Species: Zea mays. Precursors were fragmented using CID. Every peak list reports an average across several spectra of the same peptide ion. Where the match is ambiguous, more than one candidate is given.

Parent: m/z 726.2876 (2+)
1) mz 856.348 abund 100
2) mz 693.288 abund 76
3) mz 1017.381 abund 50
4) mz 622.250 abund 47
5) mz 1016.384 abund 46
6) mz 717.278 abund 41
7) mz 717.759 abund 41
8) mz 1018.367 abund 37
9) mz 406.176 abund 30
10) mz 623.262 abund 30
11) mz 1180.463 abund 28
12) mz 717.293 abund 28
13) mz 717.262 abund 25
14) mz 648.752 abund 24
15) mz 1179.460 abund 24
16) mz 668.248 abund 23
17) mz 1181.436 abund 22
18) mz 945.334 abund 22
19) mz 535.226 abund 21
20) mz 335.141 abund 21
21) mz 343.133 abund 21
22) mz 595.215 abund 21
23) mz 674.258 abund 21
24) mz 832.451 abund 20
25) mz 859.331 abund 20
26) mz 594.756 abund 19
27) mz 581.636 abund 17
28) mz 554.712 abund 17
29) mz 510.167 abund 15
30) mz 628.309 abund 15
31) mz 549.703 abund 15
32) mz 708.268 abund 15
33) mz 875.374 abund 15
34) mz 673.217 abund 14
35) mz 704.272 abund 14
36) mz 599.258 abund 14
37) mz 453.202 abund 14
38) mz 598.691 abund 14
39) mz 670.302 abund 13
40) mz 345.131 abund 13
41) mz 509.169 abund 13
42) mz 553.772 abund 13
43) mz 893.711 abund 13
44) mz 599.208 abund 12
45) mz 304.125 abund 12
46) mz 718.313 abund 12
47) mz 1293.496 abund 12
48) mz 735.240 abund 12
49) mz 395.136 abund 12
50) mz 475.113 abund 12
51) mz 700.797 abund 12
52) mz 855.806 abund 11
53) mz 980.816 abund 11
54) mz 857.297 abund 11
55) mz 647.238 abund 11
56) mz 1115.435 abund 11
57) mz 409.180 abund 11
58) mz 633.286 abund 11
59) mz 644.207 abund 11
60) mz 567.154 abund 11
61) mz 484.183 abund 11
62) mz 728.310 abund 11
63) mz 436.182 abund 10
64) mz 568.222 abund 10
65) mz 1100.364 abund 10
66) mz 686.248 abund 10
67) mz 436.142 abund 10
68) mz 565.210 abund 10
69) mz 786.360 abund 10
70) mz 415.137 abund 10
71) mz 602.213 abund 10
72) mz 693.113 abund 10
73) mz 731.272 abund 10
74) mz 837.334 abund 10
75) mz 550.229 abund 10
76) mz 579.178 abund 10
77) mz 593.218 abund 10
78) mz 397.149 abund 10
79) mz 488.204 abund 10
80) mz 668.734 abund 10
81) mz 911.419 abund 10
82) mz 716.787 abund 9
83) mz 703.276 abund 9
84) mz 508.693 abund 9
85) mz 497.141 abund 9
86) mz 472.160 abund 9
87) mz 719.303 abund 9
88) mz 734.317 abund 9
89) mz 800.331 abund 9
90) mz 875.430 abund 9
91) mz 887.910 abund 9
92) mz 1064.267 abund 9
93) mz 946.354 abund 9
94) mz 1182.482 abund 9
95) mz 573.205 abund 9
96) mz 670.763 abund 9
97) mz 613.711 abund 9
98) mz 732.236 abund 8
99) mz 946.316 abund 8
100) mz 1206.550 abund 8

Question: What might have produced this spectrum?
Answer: SANYC(+57.02)YASEAC(+57.02)R, probability 99%

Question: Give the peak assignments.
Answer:
856.348: y(7)
693.288: y(6)
1017.381: y(8) 13C
622.250: y(5)
1016.384: y(8)
717.278: precursor-H2O²⁺
717.759: precursor-NH3²⁺
1018.367: y(8) 13C2
406.176: y(3)
623.262: y(5) 13C
1180.463: y(9) 13C
1179.460: y(9)
535.226: y(4)
335.141: y(2)
674.258: y(11)-NH3²⁺
509.169: internal ANYC(+57.02)
1293.496: y(10)
395.136: internal C(+57.02)YA
647.238: y(10)²⁺
436.182: b(4)
1100.364: b(10)-NH3
579.178: b(5)-NH3
508.693: y(8)²⁺